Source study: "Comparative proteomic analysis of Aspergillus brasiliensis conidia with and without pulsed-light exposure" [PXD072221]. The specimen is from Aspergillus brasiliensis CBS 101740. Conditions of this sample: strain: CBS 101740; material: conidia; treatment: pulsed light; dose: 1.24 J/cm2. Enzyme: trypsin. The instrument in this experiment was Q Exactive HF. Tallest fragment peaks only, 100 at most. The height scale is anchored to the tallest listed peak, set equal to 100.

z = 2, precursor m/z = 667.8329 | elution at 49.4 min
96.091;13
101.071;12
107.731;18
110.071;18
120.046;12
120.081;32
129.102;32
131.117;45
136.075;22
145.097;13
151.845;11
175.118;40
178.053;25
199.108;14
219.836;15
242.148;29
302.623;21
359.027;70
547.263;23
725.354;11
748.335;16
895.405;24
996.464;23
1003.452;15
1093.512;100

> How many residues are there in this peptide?
It has 11 residues.

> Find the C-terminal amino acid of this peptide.
R = arginine.

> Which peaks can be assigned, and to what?
175.118 y1; 748.335 y6; 895.405 y7; 996.464 y8; 1093.512 y9; 547.263 y9 2+; 242.148 b2; 199.108 internal PT; 101.071 immonium Q; 120.081 immonium F

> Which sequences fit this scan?
LQPTFDEITDR (prob. 0.99)

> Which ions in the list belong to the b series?
b2.